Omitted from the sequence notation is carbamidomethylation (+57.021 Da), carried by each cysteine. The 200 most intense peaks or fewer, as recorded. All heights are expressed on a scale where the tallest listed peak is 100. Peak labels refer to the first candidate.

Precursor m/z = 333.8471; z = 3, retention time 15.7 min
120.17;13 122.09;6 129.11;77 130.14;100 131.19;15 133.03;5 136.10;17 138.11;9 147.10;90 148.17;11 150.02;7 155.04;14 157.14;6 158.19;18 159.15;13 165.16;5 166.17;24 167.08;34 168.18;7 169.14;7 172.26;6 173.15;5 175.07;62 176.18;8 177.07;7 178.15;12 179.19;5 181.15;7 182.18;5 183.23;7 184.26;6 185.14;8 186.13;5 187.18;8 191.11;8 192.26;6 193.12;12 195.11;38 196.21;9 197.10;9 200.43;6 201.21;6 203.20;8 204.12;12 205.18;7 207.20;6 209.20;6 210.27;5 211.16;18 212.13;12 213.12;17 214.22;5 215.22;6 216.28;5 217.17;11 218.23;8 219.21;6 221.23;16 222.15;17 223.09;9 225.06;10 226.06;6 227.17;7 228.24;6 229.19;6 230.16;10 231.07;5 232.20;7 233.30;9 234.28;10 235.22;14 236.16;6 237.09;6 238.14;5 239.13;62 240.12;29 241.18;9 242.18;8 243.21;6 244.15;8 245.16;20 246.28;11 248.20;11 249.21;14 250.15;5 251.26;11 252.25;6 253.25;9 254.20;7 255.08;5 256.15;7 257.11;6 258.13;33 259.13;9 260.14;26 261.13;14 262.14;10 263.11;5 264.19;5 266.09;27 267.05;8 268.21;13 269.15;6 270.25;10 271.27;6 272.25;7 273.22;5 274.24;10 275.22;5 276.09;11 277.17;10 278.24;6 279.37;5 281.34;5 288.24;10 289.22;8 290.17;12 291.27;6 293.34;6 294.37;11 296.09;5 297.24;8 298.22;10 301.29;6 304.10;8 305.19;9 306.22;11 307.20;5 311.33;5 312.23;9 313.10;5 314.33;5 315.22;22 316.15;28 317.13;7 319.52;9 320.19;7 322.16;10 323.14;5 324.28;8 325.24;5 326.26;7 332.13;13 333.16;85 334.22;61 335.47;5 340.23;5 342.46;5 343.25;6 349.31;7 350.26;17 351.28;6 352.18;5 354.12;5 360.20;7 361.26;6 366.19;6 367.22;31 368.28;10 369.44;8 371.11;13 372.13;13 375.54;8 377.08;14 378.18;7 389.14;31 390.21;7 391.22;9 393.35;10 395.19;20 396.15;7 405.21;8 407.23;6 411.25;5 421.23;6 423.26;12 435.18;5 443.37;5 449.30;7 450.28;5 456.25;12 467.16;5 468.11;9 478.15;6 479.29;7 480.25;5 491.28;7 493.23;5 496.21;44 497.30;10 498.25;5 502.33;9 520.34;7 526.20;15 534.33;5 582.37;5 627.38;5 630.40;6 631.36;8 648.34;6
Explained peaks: 147.10 y1 +K, 520.34 y4 +LFL, 423.26 b3 +MQY, 297.24 b5^2+ +GL, 129.11 y1-H2O, 395.19 a3, 260.14 y2 or b2, 120.17 immonium F, 136.10 immonium Y
Matches:
#1 MQYGLFLK [65%]
#2 M[Oxidation]VINHLEK [10%]
#3 another sequence or form [25%]
More than one sequence is compatible with the scan.
Neutral mass: 998.519 Da

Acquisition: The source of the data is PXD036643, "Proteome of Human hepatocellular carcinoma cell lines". Origin (species): Homo sapiens. Cells lysed in T-PER with sonication, FASP trypsin digestion, high-pH reversed-phase tip fractionation into six fractions; nanoLC C18 80-min gradient on Orbitrap Fusion Lumos, DDA with HCD and ion-trap MS2. The sample: run type: fraction series; strain: HCCLM3; material: cultured cells; health: hepatocellular carcinoma; medium: DMEM with 10% fetal bovine serum; extract: whole-cell lysate tryptic peptides, high-pH reversed-phase fractionated; fraction: 3. Protease: trypsin. Fragmentation was carried out by HCD. The fragment scans are low resolution (about ±0.5 m/z).